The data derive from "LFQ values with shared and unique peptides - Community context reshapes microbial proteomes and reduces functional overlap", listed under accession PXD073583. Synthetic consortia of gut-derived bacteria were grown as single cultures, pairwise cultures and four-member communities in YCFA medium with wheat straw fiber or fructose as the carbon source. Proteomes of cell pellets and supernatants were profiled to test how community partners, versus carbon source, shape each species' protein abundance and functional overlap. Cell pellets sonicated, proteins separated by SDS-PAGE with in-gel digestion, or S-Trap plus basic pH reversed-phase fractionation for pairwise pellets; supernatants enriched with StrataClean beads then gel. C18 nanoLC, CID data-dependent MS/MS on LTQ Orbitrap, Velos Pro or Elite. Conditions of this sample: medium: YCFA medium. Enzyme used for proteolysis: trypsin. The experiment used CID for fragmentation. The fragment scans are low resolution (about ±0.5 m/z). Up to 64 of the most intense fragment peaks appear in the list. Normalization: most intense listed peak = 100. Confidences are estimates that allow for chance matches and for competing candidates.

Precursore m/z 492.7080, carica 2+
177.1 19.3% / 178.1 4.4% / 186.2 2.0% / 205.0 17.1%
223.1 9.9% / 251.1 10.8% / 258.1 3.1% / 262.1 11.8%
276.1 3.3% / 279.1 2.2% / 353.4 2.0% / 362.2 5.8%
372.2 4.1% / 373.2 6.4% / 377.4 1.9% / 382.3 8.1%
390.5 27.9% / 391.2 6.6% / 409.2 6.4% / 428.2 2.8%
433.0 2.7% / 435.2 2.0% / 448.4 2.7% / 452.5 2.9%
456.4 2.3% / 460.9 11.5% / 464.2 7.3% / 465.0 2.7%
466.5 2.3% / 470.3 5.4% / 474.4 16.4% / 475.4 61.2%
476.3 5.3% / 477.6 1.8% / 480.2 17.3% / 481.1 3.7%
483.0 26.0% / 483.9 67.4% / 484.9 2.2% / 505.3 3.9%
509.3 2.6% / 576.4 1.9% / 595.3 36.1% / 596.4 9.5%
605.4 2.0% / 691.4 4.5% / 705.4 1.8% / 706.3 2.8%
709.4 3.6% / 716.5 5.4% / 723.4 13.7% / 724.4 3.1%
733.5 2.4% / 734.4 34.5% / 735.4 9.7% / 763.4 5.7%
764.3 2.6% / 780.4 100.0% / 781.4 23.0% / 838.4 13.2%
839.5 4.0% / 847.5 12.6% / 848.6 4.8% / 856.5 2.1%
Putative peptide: GFGQDAM[Oxidation]DK
ID confidence: 99%
Also possible: none
Elemental formula: C40H61N11O16S; Calculated monoisotopic mass: 983.4018 Da; Precursor error: -0.4 ppm; Cleavages seen: 5 of 8; Residues the ladder does not order: G1-F2, G3-Q4, M7-D8
Matched peaks:
177.1 a2
205.0 b2
262.1 b3 or y2
372.2 b4-H2O
373.2 b4-NH3
409.2 y3
480.2 y4
481.1 y4 iso1
483.9 p-H2O++
505.3 b5
576.4 b6
595.3 y5
596.4 y5 iso1
723.4 y6 or b7
763.4 y7-NH3
764.3 y7-NH3 iso1
780.4 y7
781.4 y7 iso1
838.4 b8
839.5 b8 iso1